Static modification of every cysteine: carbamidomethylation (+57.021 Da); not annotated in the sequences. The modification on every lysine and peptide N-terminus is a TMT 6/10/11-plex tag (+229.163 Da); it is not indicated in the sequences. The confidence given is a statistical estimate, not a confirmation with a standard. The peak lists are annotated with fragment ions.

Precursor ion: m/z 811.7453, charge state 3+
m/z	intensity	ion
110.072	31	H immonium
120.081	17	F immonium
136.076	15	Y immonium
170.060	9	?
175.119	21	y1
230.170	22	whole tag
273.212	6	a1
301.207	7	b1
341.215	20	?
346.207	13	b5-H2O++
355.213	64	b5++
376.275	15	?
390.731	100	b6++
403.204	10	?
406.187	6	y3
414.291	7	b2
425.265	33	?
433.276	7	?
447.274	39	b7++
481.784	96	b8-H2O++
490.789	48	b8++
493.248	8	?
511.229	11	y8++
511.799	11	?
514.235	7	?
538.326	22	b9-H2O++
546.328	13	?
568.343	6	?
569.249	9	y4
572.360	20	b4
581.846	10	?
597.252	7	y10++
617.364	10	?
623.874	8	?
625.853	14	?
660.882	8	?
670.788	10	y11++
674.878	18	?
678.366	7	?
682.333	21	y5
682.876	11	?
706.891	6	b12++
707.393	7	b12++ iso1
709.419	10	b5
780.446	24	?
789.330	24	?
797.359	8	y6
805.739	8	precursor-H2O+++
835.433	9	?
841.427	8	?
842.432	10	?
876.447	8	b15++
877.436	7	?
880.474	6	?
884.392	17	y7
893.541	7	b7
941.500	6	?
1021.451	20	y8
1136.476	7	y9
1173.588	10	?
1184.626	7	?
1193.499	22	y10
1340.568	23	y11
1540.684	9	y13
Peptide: AIASHALSIFGDHSDIYACR (prob. 99%)
Mods: only the fixed ones
Molecular formula: C104[13C]4H166N29[15N]O32S
Calculated monoisotopic mass: 2432.2110 Da
Precursor error: +1.3 ppm
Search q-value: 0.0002
Observed mass: 2432.214 Da

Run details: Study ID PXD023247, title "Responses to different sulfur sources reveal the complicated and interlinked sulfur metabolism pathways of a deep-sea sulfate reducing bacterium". This sample is of Oceanidesulfovibrio marinus origin. The sample: run type: fraction series; strain: CS1; material: cells. Protease used: trypsin. Precursors were fragmented using HCD; instrument: Q Exactive Plus.